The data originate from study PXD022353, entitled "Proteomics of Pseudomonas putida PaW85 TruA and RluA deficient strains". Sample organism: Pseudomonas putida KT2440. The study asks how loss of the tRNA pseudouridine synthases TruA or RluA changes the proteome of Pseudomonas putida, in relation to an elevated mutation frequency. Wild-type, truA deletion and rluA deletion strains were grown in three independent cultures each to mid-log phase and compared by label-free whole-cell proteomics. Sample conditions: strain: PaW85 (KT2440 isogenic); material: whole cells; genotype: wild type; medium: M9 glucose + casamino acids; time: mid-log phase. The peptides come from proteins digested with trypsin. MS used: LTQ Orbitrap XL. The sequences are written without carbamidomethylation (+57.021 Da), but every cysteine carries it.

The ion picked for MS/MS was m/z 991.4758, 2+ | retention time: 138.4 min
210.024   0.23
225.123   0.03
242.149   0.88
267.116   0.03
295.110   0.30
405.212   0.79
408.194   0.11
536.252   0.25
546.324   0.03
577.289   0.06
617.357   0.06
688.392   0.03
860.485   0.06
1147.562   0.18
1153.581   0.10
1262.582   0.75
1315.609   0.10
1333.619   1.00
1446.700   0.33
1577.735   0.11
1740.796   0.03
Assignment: LQYMIAN[Deamidated]GDDTAAANTLAK
Est. probability: 0.99
Formula: C84H136N22O31S
Monoisotopic mass: 1980.9463 Da
Share of listed intensity explained: 93%
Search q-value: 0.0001
From protein: Methyl-accepting chemotaxis protein McpS (mcpS, Q88E10)
Location: 64-82
Protein's organism: Pseudomonas putida
Precursor neutral mass: 1980.937 Da
Peak labels: b2-NH3 (225.123) | b2 (242.149) | int(YM-CO) (267.116) | int(YM) (295.110) | b3 (405.212) | int(YMI) (408.194) | b4 (536.252) | y5 (546.324) | y6 (617.357) | y7 (688.392) | y9 (860.485) | y12 (1147.562) | y13 (1262.582) | y14-H2O (1315.609) | y14 (1333.619) | y15 (1446.700) | y16 (1577.735) | y17 (1740.796)